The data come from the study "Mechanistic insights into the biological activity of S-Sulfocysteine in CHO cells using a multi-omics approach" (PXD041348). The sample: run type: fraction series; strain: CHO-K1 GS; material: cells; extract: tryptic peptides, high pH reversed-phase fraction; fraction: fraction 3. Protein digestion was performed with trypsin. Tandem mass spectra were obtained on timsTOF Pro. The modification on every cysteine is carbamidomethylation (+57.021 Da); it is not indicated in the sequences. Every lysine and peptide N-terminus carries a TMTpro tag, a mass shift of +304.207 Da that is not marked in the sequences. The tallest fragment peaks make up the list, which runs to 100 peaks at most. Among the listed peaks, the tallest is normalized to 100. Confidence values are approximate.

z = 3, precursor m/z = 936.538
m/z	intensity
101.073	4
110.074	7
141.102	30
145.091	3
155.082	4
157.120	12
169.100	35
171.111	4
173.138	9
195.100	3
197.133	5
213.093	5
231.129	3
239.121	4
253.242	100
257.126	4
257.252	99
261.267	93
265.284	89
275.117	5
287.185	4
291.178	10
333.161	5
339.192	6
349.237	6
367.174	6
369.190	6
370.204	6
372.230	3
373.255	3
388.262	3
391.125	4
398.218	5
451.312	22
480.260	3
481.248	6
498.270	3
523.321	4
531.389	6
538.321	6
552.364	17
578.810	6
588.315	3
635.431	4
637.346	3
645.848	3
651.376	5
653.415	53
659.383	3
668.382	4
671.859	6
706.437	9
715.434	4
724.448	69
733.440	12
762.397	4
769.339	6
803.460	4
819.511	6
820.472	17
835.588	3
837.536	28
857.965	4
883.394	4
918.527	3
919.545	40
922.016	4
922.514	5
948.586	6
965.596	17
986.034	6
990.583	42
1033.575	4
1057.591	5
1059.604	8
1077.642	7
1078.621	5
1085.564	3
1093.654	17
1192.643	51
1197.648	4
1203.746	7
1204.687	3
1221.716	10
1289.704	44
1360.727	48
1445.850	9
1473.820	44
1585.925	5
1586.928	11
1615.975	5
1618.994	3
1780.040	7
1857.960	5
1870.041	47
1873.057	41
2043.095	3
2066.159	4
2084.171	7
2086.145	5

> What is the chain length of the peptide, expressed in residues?
It contains 21 residues.

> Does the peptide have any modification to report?
No, nothing to report.

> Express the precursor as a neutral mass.
Result 2806.592 Da; calc: (m/z − 1.00728) × 3.

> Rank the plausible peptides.
LLSDSVASDPAILQQQLATTK (confidence 0.99)

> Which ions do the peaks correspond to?
724.448  y4
653.415  y3
1192.643  b9
1360.727  b11
1289.704  b10
1473.820  b12
990.583  b7
919.545  b6
837.536  y5
451.312  y1
1093.654  y7
552.364  y2
820.472  b5
965.596  y6
733.440  b4
1221.716  y8
706.437  y4-H2O
1059.604  b8-H2O
2084.171  b17
538.321  y7-H2O++
819.511  y5-H2O
531.389  b2
948.586  y6-NH3
1615.975  y12
171.111  int. VA
257.126  int. QQ
2066.159  b17-H2O
715.434  b4-H2O
523.321  int. PAILQ
1204.687  y8-NH3
498.270  int. LQQQ
659.383  y9-NH3++

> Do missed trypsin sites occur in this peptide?
Zero.